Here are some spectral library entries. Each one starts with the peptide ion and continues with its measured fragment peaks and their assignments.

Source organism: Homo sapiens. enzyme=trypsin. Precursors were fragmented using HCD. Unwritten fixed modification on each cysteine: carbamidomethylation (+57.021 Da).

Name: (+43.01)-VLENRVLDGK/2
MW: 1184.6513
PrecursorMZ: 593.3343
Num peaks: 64
84.04 4 Imm-E-H2O
84.08 11 Imm-K-NH3
86.10 21 Imm-L/I
101.07 9
110.07 4
115.09 16 a1
120.08 12
129.10 15 y1-H2O
130.09 6 y1-NH3
136.08 3
142.12 2
143.08 13 b1
143.12 7
147.11 8 y1
169.13 10
185.16 3
186.12 4 y2-H2O
187.14 100
197.13 5
204.13 36 y2
215.14 20
218.15 3
256.17 3 b2
272.13 2
272.16 3
286.14 2 internal LDG
319.16 7 y3
381.21 10
387.19 3
391.16 1
432.25 3 y4
456.25 2
468.29 4
474.26 12
490.76 3
510.26 4
522.29 8 y9++
571.83 12
581.29 9
584.82 13 precursor-NH3++
591.24 4
637.31 4
652.33 9
655.35 3 b5
684.33 7
702.34 6
754.30 3
757.38 4
773.41 8
784.39 11
797.92 3
799.40 10
801.42 11
840.45 4
867.50 3 b7
883.45 3
914.43 3
930.50 9 y8
939.52 5
965.51 7 b8-NH3
971.45 39
980.51 5
982.53 15 b8
1043.59 6 y9
Confidence in the match: almost certain

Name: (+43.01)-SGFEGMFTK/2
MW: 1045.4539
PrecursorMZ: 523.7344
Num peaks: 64
74.06 2 Imm-T
84.04 7 Imm-E-H2O
84.08 11 Imm-K-NH3
86.10 16
87.04 2
89.06 8
89.07 2
101.07 2
102.06 3 Imm-E
103.05 13 a1
110.07 4
113.03 5
117.07 5
120.08 100 Imm-F
127.05 2
129.10 11 y1-H2O
130.09 9 y1-NH3
131.05 12 b1
132.08 1
133.09 6
136.08 3
145.06 5
147.11 14 y1
159.11 1
170.06 9 b2-H2O
177.10 15 internal GF-CO
187.07 3 internal EG
188.07 3 b2
205.10 6 internal GF
230.15 4 y2-H2O
248.16 17 y2
249.12 10 internal FT
264.13 4
274.12 2
277.12 7 internal FE
290.11 2
292.13 5
294.18 2
300.10 1 internal EGM-H2O
307.14 7 a3
318.11 5 internal EGM
334.14 4 internal GFE
335.13 4 b3
377.22 2 y3-H2O
395.23 15 y3
419.17 1
430.21 3 y7++
437.18 4 internal GMFT
441.25 2
493.22 2
512.29 2
521.20 2 b5
526.27 4 y4
548.21 3
561.31 2
565.28 2 y5-H2O
583.29 43 y5
585.29 3
627.31 3
694.32 11 y6-H2O
712.33 34 y6
740.40 2
859.40 6 y7
916.42 9 y8
Confidence in the match: almost certain

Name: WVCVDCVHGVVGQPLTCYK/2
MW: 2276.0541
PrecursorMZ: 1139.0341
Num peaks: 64
258.16 18 a2
286.15 6 b2
294.15 4 internal VHG
296.10 3
310.17 14 y2
355.18 3
375.13 10 internal CVD
446.19 20 b3
470.21 26 y3
472.22 4 internal PLTC
535.16 4 internal CVDC
571.25 32 y4
634.23 4
649.11 3
660.28 12 b5
763.38 6 y6-H2O
767.35 4
781.39 100 y6
892.42 4 y7-NH3
916.94 4
919.38 10 b7
927.38 4
950.44 5
966.47 43 y8
979.49 4
988.46 9
988.81 9
996.46 24 y17++
1025.50 5
1025.83 5
1026.45 3
1027.45 4
1028.45 11 a8
1031.17 29
1031.51 36
1031.84 29
1056.43 27 b8
1065.55 33 y9
1067.53 4
1085.48 4
1086.46 3
1113.46 19 b9
1130.53 10 precursor-NH3++
1164.61 5 y10
1165.58 3
1184.53 10 a10
1211.53 5
1212.53 38 b10
1221.63 50 y11
1311.60 30 b11
1358.70 45 y12
1368.60 11 b12
1385.65 5
1457.74 13 y13
1496.67 49 b13
1617.78 13 y14
1690.75 3
1707.81 14
1708.79 5
1732.79 9 y15
1733.81 15
1790.85 4 b16-NH3
1807.84 5 b16
1832.87 5
Confidence in the match: almost certain

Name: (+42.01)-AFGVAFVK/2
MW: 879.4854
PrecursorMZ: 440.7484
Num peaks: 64
102.09 5
110.07 12
120.08 96 Imm-F
129.10 21 y1-H2O
130.09 14 y1-NH3
136.08 6
144.08 4
147.11 30 y1
157.10 7 internal GV
162.09 23
166.06 6
175.12 13
183.11 10
187.12 14
201.12 17
205.10 4 internal FG
207.12 5
215.12 16
217.13 6
219.11 11 internal AF
223.16 7
228.13 31 internal GVA
229.12 8
233.13 89 a2
235.12 26
243.11 6 b2-H2O
245.13 4
246.18 25 y2
251.15 5
261.12 8 b2
304.16 7 internal FGV
318.15 15 b3
318.18 7 internal VAF
323.27 5
330.18 5
347.21 15
348.20 6
350.15 5
366.72 18
374.17 5
375.20 32 internal FGVA
393.25 19 y3
416.26 8
417.21 8 b4
429.25 5
446.28 10 y4-H2O
463.23 5
464.29 27 y4
474.27 7
487.26 7
488.25 6 b5
494.28 6
497.29 16
522.27 5
531.29 13
545.82 9
563.36 10 y5
620.38 100 y6
635.37 8
644.37 13
732.43 8
743.44 18
767.44 33 y7
856.52 26
Confidence in the match: almost certain

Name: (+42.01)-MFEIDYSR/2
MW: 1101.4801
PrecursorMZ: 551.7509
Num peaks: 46
110.07 2
112.09 1 Imm-R-NH3
120.08 100 Imm-F
129.10 3
130.07 1
131.05 1
136.08 8 Imm-Y
146.06 5 a1
147.11 1
158.09 3 y1-NH3
169.06 2
174.06 3 b1
175.12 14 y1
185.17 1
186.09 12
197.13 3
215.14 2
229.12 1 internal ID
231.12 2
245.13 6 y2-NH3
249.12 33 internal FE-CO
251.10 4 internal YS
258.11 2
260.09 1
262.15 6 y2
277.12 38 internal FE
303.12 2 b2-H2O
321.13 10 b2
389.19 1
390.18 2
407.21 4 y3-H2O
408.19 3 y3-NH3
425.22 53 y3
450.18 1 b3
522.24 2 y4-H2O
523.22 3 y4-NH3
540.24 37 y4
562.12 1
627.28 2
636.32 2
653.33 50 y5
733.40 1
764.36 8 y6-H2O
782.37 17 y6
929.44 6 y7
930.46 2
Confidence in the match: almost certain